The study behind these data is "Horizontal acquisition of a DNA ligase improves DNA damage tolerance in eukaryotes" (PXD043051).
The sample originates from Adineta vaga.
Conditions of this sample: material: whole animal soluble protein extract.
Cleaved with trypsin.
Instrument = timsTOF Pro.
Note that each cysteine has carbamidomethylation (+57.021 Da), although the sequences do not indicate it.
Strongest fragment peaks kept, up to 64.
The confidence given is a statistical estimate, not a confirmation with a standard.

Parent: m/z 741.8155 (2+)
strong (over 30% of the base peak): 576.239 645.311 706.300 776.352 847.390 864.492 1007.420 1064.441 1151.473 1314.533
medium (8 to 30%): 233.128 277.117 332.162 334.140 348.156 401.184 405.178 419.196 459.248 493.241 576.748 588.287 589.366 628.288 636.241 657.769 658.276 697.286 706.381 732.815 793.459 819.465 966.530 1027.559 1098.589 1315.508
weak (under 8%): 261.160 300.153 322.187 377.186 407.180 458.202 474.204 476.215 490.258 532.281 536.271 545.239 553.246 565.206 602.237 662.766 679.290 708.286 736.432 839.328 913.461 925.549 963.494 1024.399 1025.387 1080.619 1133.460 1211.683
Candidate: APYSGCAMGEHFR, probability 99%
Precursor error: -1.0 ppm; Share of listed intensity explained: 68%; Precursor neutral mass: 1481.616 Da; Specificity: one end was not made by the enzyme; Order taken from the database: F12-R13
Ions assigned: 322.187 [y2]; 459.248 [y3]; 588.287 [y4]; 645.311 [y5]; 776.352 [y6]; 847.390 [y7]; 1007.420 [y8]; 1064.441 [y9]; 1151.473 [y10]; 576.239 [y10^2]; 1314.533 [y11]; 657.769 [y11^2]; 706.300 [y12^2]; 332.162 [b3]; 419.196 [b4]; 476.215 [b5]; 636.241 [b6]; 1024.399 [b10]; 628.288 [y5-17]; 1133.460 [y10-18]; 697.286 [y12-18^2]; 401.184 [b4-18]; 458.202 [b5-18]; 732.815 [precursor-18^2]; 348.156 [internal-PYS]; 405.178 [internal-PYSG]; 565.206 [internal-PYSGC]; 658.276 [y11^2 iso1]